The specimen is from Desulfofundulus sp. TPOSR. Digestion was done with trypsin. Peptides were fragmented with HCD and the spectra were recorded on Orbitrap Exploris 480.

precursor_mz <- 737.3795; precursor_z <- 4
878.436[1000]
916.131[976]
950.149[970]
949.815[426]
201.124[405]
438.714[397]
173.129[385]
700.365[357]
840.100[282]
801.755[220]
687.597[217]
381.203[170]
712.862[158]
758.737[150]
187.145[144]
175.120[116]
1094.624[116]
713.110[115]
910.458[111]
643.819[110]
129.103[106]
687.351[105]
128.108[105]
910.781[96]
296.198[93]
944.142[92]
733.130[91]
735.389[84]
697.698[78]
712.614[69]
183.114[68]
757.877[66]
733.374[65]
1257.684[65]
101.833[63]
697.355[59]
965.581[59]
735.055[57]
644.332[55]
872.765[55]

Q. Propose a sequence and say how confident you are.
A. {"VTIDDEALYRQKDLPVVDDRTEAER": 0.99}

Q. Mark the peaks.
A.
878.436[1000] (y22 3+)
916.131[976] (y23 3+)
950.149[970] (y24 3+ iso1)
949.815[426] (y24 3+)
201.124[405] (b2)
438.714[397] (y7 2+)
173.129[385] (a2)
700.365[357] (y12 2+)
840.100[282] (y21 3+)
801.755[220] (y20 3+)
687.597[217] (y23 4+ iso1)
381.203[170] (y6 2+)
712.862[158] (y24 4+ iso1)
758.737[150] (y19 3+)
187.145[144] (?)
175.120[116] (y1)
1094.624[116] (?)
713.110[115] (y24 4+ iso2)
910.458[111] (?)
643.819[110] (y11 2+)
129.103[106] (?)
687.351[105] (y23 4+)
128.108[105] (?)
910.781[96] (?)
296.198[93] (b3-H2O)
944.142[92] (?)
733.130[91] (precursor-NH3 4+)
735.389[84] (y18 3+ iso1)
697.698[78] (?)
712.614[69] (y24 4+)
183.114[68] (b2-H2O)
757.877[66] (y13 2+)
733.374[65] (?)
1257.684[65] (?)
101.833[63] (?)
697.355[59] (y17 3+)
965.581[59] (?)
735.055[57] (y18 3+)
644.332[55] (?)
872.765[55] (?)